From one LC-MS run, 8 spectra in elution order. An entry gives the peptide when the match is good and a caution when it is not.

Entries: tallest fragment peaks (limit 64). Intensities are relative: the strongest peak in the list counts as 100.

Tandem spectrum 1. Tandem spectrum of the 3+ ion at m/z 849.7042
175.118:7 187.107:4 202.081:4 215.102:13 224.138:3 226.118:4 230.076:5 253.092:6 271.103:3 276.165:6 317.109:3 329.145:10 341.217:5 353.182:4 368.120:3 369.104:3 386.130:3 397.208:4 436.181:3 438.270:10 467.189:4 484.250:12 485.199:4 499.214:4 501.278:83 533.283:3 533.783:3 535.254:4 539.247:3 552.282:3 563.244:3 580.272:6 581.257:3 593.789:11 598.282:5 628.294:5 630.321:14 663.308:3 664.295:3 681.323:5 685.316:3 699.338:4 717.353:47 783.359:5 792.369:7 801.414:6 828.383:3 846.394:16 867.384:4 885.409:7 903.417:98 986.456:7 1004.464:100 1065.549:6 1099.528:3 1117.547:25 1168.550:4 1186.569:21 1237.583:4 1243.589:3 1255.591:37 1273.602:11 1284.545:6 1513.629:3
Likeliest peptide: no confident match

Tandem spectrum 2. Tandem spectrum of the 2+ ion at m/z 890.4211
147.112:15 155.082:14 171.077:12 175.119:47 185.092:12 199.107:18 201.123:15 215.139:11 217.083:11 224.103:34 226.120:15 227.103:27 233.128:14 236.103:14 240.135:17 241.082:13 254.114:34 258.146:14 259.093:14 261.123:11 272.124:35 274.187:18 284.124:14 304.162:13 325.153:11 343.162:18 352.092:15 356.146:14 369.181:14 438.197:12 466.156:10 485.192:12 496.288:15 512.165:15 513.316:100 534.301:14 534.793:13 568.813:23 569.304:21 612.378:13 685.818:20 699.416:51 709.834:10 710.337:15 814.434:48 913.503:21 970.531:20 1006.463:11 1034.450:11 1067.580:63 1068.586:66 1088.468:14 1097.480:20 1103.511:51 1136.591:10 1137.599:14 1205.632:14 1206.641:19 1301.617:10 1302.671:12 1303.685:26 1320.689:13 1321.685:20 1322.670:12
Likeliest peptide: TSTAPSS(ph)PGVDSVPLQR as its M+1 isotope [95%]
PTMs: phosphorylation on S7
Fragment matches:
175.119: y1+
513.316: y4+
612.378: y5+
699.416: y6+
814.434: y7+
913.503: y8+
970.531: y9+
1067.580: y10+
534.301: y10++
709.834: y13++
496.288: y4-NH3+
1136.591: y11-H3PO4+
568.813: y11-H3PO4++
1320.689: y13-H3PO4+
171.077: b2-H2O+
272.124: b3-H2O+
343.162: b4-H2O+
352.092: int PSS(ph)
710.337: y13++ M+1
1068.586: y10+ M+1
1137.599: y11-H3PO4+ M+1
1321.685: y13-H3PO4+ M+1

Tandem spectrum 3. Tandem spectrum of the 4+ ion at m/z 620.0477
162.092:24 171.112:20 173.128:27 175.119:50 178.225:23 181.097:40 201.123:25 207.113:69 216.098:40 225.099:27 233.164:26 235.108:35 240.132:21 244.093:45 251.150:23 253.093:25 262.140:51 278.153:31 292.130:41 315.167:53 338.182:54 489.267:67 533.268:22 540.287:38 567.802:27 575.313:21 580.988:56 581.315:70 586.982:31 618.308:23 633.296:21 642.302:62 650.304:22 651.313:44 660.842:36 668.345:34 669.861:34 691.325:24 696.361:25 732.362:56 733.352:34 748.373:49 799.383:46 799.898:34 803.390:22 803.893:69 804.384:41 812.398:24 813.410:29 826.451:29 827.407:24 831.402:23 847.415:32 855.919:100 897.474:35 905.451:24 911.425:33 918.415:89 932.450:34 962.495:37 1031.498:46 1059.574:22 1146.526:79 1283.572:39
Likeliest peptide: SHIPSEPYEPIS(ph)PPQGPAVHEK as its M+1 isotope [55%]; SHIPSEPY(ph)EPISPPQGPAVHEK as its M+1 isotope [5%]
Fragment matches under the best match:
207.113: y3++
962.495: y9+
1059.574: y10+
225.099: b2+
338.182: b3+
651.313: b6+
748.373: b7+
911.425: b8+
669.861: y13-H3PO4++
633.296: b6-H2O+

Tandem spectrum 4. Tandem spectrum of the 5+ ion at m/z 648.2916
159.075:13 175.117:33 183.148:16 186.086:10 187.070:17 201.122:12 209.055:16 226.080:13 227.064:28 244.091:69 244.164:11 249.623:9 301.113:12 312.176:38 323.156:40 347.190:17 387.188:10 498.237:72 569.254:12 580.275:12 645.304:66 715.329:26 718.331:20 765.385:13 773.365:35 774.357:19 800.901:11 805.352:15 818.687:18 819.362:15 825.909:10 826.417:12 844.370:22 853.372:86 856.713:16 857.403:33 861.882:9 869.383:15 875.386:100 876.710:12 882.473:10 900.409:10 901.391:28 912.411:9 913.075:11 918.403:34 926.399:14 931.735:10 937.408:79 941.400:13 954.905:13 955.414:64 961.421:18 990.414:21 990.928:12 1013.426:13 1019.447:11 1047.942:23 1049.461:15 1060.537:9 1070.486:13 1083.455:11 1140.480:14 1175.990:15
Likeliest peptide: DQGGAGEGLSRNAN(deam)GFPYREEEEGAFGEHR [70%]; DQGGAGEGLSRN(deam)ANGFPYREEEEGAFGEHR [15%]
Fragment matches under the best match:
175.117: y1+
312.176: y2+
498.237: y4+
249.623: y4++
645.304: y5+
323.156: y5++
773.365: y7+
387.188: y7++
853.372: y14++
569.254: y14+++
955.414: y16++
244.091: b2+
301.113: b3+
1013.426: y9-H2O+
844.370: y14-H2O++
918.403: y15-NH3++
226.080: b2-H2O+
227.064: b2-NH3+
159.075: int GE-CO
186.086: int QG
187.070: int GE
201.122: int LS

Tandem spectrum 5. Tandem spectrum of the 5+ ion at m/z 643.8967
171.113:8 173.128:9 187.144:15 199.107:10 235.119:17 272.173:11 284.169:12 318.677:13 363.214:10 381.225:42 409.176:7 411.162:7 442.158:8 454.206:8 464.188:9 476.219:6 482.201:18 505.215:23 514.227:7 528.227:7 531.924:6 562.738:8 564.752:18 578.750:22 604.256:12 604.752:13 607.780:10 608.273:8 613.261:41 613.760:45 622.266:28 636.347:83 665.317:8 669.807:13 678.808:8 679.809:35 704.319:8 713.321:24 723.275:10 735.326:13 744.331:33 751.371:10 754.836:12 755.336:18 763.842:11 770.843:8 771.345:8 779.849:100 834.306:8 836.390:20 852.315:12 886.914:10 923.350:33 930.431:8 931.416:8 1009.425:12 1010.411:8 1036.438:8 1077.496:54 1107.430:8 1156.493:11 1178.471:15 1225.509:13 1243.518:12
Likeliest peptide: TPSELHNDN(deam)FSLSTIAEGSHPNDDPSAPHK [50%]; TPSELHN(deam)DNFSLSTIAEGSHPNDDPSAPHK [45%]
Fragment matches under the best match:
284.169: y2+
381.225: y3+
636.347: y6+
318.677: y6++
751.371: y7+
1077.496: y10+
607.780: y11++
679.809: y13++
744.331: y14++
779.849: y15++
836.390: y16++
886.914: y17++
930.431: y18++
199.107: b2+
1009.425: b9+
505.215: b9++
1156.493: b10+
578.750: b10++
1243.518: b11+
622.266: b11++
678.808: b12++
363.214: y3-H2O+
735.326: y14-H2O++
770.843: y15-H2O++
1225.509: b11-H2O+
613.261: b11-H2O++
669.807: b12-H2O++
713.321: b13-H2O++
763.842: b14-H2O++
171.113: a2+
235.119: int HP
411.162: int EGSH
442.158: int PNDD
464.188: int HPND
613.760: b11-H2O++ M+1
771.345: y15-H2O++ M+1

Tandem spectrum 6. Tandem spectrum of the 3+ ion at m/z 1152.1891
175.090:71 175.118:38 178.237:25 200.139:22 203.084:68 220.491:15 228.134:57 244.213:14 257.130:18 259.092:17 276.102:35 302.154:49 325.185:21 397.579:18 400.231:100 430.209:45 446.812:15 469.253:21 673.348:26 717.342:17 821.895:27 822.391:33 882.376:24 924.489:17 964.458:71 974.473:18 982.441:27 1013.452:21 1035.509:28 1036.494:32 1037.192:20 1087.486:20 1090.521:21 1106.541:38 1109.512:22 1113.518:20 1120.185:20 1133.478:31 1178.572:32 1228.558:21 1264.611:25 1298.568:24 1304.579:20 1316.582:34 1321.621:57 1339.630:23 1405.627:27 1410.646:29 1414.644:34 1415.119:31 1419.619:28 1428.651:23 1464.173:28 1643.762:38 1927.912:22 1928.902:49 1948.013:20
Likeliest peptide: AMVQVSDQTMHSIPTSPSHGSAAAYQGFS(ph)PQR as its M+1 isotope [90%]
PTMs: phosphorylation on S29
Fragment matches:
175.118: y1+
400.231: y3+
1133.478: y9+
1419.619: y13+
1013.452: y19++
1113.518: y21++
203.084: b2+
302.154: b3+
430.209: b4+
1228.558: b11+
1428.651: b13+
469.253: y4-H3PO4+
673.348: y6-H3PO4+
964.458: y8-H3PO4+
1035.509: y9-H3PO4+
1106.541: y10-H3PO4+
1264.611: y12-H3PO4+
1321.621: y13-H3PO4+
821.895: y16-H3PO4++
1927.912: y19-H3PO4+
1298.568: b12-NH3+
1410.646: b13-H2O+
175.090: a2+
200.139: int VQ-CO
228.134: int VQ
822.391: y16-H3PO4++ M+1
1928.902: y19-H3PO4+ M+1

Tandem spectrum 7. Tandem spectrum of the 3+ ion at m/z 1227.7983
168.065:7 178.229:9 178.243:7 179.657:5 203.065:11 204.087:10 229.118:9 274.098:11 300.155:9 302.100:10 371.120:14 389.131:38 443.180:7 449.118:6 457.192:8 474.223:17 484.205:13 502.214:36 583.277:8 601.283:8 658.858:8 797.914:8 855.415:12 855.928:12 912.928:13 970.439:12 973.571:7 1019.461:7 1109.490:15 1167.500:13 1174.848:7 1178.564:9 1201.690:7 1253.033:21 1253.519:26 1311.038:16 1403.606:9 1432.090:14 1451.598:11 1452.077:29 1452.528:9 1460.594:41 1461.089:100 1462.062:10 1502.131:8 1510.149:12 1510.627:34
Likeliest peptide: S(ph)DADLVGGGEDGDDY(ph)DDDDYDDIDRGRFPVNK as its M+1 isotope [80%]; SDADLVGGGEDGDDY(ph)DDDDY(ph)DDIDRGRFPVNK as its M+1 isotope [10%]
Fragment matches under the best match:
973.571: y8+
1201.690: y10+
658.858: y11++
797.914: y13++
855.415: y14++
912.928: y15++
970.439: y16++
1019.461: y17-NH3++
371.120: b4-H3PO4+
484.205: b5-H3PO4+
583.277: b6-H3PO4+

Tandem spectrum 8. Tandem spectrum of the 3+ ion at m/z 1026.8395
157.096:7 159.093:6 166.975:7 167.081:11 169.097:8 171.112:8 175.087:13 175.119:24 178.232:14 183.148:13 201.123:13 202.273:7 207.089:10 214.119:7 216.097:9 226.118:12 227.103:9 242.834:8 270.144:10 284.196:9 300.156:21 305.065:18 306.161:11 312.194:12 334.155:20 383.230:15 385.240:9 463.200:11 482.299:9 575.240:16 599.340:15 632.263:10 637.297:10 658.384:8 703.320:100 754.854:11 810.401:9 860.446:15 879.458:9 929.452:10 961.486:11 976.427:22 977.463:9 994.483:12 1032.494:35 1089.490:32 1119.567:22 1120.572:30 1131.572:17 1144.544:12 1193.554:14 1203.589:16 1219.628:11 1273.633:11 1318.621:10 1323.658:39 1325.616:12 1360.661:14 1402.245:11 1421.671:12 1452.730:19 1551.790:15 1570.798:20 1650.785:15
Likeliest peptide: HS(ph)PLDTTPHTLVQPISAILASDPSSC(cam)PR as its M+1 isotope [80%]
Fragment matches:
175.119: y1+
703.320: y6+
976.427: y9+
1089.490: y10+
1273.633: y12+
1360.661: y13+
1570.798: y15+
305.065: b2+
1323.658: b25++
207.089: b2-H3PO4+
575.240: b10-H2O++
929.452: b17-H2O++
300.156: int TTP
482.299: int PISAI

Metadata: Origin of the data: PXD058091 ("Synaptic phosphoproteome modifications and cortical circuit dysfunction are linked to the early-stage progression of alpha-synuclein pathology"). Sample from Mus musculus. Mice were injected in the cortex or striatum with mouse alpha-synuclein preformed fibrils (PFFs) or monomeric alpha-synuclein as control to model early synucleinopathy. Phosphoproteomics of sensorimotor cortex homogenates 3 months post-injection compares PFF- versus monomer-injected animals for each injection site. Sample details: strain: C57; material: sensorimotor cortex homogenate; treatment: alpha-synuclein preformed fibrils; time: 3 months post-injection; extract: phosphopeptide enrichment (PolyMAC). The enzyme used for digestion was trypsin. Mass spectrometer Orbitrap Fusion Lumos, fragmentation HCD.